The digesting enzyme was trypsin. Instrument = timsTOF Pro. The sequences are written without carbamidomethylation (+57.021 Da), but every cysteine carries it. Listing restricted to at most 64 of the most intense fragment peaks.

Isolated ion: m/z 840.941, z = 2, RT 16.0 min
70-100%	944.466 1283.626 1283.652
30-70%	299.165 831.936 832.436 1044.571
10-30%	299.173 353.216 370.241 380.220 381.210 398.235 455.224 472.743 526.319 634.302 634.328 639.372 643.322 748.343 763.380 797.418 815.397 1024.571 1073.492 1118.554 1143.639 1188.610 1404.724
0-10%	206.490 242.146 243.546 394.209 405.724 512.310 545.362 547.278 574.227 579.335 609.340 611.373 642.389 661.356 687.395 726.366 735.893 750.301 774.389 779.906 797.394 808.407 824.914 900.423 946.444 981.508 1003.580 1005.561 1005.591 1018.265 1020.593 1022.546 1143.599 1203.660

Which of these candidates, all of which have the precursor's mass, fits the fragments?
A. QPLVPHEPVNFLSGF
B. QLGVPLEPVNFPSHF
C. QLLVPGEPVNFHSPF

B, namely QLGVPLEPVNFPSHF. In terms of matched b and y ions, the counts are 0 for A, 9 for B and 6 for C.

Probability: 0.99
Fragment matches: 242.146 is b2+, 299.173 is b3+, 381.210 is b4-NH3+, 398.235 is b4+, 472.743 is y8++, 634.302 is y5+, 748.343 is y6+, 831.936 is parent-H2O++, 832.436 is parent-NH3++, 944.466 is y8+, 1073.492 is y9+, 1283.652 is y11+